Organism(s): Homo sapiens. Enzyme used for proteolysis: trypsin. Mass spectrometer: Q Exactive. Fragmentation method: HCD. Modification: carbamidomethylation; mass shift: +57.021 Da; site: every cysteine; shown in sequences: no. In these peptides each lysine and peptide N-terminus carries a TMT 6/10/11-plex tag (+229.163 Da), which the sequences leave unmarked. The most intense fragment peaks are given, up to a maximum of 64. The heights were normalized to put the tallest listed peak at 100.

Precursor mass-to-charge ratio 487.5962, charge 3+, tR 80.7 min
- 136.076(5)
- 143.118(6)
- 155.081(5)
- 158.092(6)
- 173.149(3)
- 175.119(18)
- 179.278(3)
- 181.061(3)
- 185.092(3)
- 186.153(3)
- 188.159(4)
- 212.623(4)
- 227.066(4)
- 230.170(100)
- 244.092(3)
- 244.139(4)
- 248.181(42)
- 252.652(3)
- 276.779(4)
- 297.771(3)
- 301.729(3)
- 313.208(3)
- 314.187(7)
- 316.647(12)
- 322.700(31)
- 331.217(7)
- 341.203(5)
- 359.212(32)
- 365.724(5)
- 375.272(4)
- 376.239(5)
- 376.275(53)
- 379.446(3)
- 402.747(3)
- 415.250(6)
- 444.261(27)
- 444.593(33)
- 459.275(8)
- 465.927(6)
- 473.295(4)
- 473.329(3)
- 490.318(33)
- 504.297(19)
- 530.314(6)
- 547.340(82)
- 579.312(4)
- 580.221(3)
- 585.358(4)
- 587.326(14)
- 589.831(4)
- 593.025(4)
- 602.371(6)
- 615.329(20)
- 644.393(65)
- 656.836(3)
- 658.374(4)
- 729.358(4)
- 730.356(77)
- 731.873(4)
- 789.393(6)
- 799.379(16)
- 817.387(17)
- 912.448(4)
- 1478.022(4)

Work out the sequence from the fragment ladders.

Converting the precursor at m/z 487.5962 (3+) to neutral mass gives 1459.767 Da.

The y series goes from the C-terminus, and its starting value is water plus a proton (19.018):
y1 376.275: +357.257 = K(+229.16)
y2 490.318: +114.043 = N
y3 547.340: +57.022 = G
y4 644.393: +97.053 = P
The gap from the last y ion to the whole peptide (MH+) is 816.38, which corresponds to a gap, left open

b ions in order from the N-terminus, measured from a proton (1.007):
b1 359.212: +358.205 = E with the terminal +229.16
b3 615.329: +256.117 = a gap consistent with Q + Q
b4 730.356: +115.027 = D
b5 817.387: +87.031 = S

Putting the steps together: E(256.117 Da)DSPGNK. This is not a full sequence.

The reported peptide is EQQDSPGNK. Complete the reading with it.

QQ accounts for the 256.117 gap (calc. 256.117).
Total: 1459.767 Da calculated, 1459.767 Da from the precursor.

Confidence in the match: confident
Peaks accounted for: 376.28 y1 +K, 490.32 y2 +N, 547.34 y3 +G, 644.39 y4 +P, 322.70 y4++, 359.21 b1 +E, 615.33 b3 +QQ, 730.36 b4 +D, 817.39 b5 +S, 473.30 y2-NH3, 530.31 y3-NH3, 314.19 y4-NH3++, 799.38 b5-H2O, 331.22 a1, 459.28 a2, 789.39 a5, 155.08 internal PG, 185.09 internal SP, 244.09 internal QD, 230.17 cleaved tag